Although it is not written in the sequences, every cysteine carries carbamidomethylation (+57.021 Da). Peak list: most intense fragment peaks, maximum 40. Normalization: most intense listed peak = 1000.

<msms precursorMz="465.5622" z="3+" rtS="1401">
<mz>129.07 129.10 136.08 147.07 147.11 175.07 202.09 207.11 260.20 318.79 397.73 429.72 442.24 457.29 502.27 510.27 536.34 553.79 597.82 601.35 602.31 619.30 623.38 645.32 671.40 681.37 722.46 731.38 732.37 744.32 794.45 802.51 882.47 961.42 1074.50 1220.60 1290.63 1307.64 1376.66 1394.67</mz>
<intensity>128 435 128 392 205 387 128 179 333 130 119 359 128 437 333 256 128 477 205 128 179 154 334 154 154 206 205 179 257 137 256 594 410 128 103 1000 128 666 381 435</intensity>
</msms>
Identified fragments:
147.11  y1 +K
260.20  y2 +I
536.34  y4 +YL
623.38  y5 +S
882.47  y7 +CV
510.27  y8²⁺ +H
553.79  y9²⁺ +S
1220.60  y10 +N
1307.64  y11 +S
175.07  b2 +SS
129.10  y1-H2O
1290.63  y11-NH3
645.32  y11-H2O²⁺
147.07  a2
1394.67  prec
First choice: SSNSHCVSYLIK
Match confidence: 99%
Elemental formula: C59H95N17O20S | Calculated monoisotopic mass: 1393.6660 Da | Mass error: -0.9 ppm | Matched intensity: 52% | Bond coverage: 9 of 11 | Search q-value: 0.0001 | Source protein: Sucrose-phosphate synthase (CEY00_Acc06472, A0A2R6RG28) | Position in protein: 912-923 | Measured neutral mass: 1393.665 Da | Order not shown by the fragments: C6-V7, Y9-L10

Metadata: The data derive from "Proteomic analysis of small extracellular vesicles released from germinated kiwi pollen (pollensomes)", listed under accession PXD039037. The origin of the sample is Actinidia chinensis. The sample: material: extracellular vesicles from pollen; treatment: germinated pollen; medium: germination medium (10% sucrose, boric acid, calcium nitrate). Proteins were cut into peptides with trypsin. MS instrument: TripleTOF 6600.